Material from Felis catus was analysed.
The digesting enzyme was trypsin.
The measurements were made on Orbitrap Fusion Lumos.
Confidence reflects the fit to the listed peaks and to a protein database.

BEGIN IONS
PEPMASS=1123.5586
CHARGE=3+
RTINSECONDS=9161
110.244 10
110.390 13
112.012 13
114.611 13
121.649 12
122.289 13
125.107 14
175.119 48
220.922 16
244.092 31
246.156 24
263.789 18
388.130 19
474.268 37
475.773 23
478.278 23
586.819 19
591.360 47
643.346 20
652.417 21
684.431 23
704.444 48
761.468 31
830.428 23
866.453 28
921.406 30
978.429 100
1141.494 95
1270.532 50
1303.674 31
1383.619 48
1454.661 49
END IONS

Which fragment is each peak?
175.119	y1 +R
246.156	y2 +A
474.268	y4 +DI
921.406	y8
978.429	y9 +G
1141.494	y10 +Y
1270.532	y11 +E
1383.619	y12 +L
1454.661	y13 +A
478.278	b5
591.360	b6 +I
704.444	b7 +L
761.468	b8 +G
586.819	b13(2+)
1303.674	b14 +M
830.428	b17(2+) +INE
643.346	b14-H2O(2+)
244.092	NE internal

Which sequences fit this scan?
#1 VLGAHILGPGAGEMINEAALALEYGASC[+57.0215]EDIAR	0.99

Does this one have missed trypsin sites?
The peptide contains none.